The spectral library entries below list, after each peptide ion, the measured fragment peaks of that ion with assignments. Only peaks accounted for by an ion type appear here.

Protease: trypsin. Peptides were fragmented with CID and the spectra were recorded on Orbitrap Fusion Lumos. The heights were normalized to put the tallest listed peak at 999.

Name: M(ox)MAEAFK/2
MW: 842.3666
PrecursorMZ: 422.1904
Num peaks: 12
147.113 15 y1
279.083 48 b2
294.181 21 y2
350.119 31 b3
365.218 20 y3
390.191 999 precursor-CH4SO^2
413.183 19 precursor-H2O^2
413.677 94 precursor-NH3^2
494.260 108 y4
550.200 23 b5
565.298 265 y5
696.338 51 y6
Probability correct: 98%

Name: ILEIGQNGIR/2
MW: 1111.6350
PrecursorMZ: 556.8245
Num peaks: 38
175.119 26 y1
199.180 164 a2
215.139 11 internal-LE-CO
227.175 234 b2
243.134 26 internal-LE
288.203 23 y2
314.164 11 y6-NH3^2
322.677 13 y6^2
328.223 12 a3
345.224 67 y3
356.218 351 b3
379.219 13 y7^2
413.239 16 internal-LEIG
434.735 81 y8-H2O^2
441.307 90 a4
443.741 220 y8^2
459.267 105 y4
469.302 202 b4
498.328 14 a5
500.283 167 y9^2
526.324 50 b5
547.820 116 precursor-H2O^2
548.311 187 precursor-NH3^2
587.326 121 y5
627.321 23 y6-NH3
644.347 803 y6
654.381 37 b6
740.405 13 y7-NH3
751.394 10 b7-NH3
757.430 650 y7
768.424 39 b7
825.446 15 b8
868.465 25 y8-H2O
869.445 23 y8-NH3
886.472 999 y8
921.502 15 b9-NH3
938.529 55 b9
999.555 42 y9
Probability correct: 99%

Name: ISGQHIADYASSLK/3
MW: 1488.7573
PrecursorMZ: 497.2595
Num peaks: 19
173.128 24 a2
201.123 34 b2
318.677 17 b6^2
334.684 10 y6^2
354.195 16 b7^2
411.709 25 b8^2
434.261 26 y4
484.258 14 y9^2
488.276 20 y5-NH3
505.298 25 y5
523.262 37 b5
552.788 25 y10^2
636.323 15 y12-H2O^2
645.328 569 y12^2
668.361 30 y6
679.838 49 y13-H2O^2
688.844 999 y13^2
783.389 43 y7
854.425 67 y8
Probability correct: 99%

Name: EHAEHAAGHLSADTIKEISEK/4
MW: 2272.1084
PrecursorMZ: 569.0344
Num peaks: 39
249.098 207 b2-H2O
320.135 78 b3-H2O
329.142 87 b6-H2O^2
364.659 70 b7-H2O^2
367.208 95 y6^2
449.178 130 b4-H2O
461.700 286 b9-H2O^2
474.274 832 y8^2
476.271 137 y4
490.931 162 y13^3
509.939 177 y14^3
518.242 134 b10-H2O^2
533.617 73 y15^3
533.954 99 y15^3 iso1
536.773 96 y20^4
557.296 232 y16^3
557.632 266 y16^3 iso1
586.235 125 b5-H2O
602.983 263 y17^3
603.317 355 y17^3 iso1
605.312 139 y5
610.822 433 y11^2
645.997 208 y18^3
654.789 606 b13-H2O^2
657.271 68 b6-H2O
663.794 128 b13^2
667.364 411 y12^2
669.676 999 y19^3
705.311 213 b14-H2O^2
709.679 67 b20^3
710.008 159 b20^3 iso1
728.311 65 b7-H2O
733.408 273 y6
764.403 175 y14^2
770.865 63 b15^2
785.335 62 b8-H2O
799.922 92 y15^2
800.421 133 y15^2 iso1
835.440 108 y16^2
Probability correct: 99%

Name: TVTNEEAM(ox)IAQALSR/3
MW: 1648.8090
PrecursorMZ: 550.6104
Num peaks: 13
173.129 85 a2
262.151 263 y2
375.235 350 y3
379.729 100 y7^2
446.272 411 y4
453.247 149 y8^2
488.766 85 y9^2
574.330 999 y5
645.367 554 y6
725.352 774 y13^2
758.451 260 y7
892.369 503 b8
1005.454 191 b9
Probability correct: 99%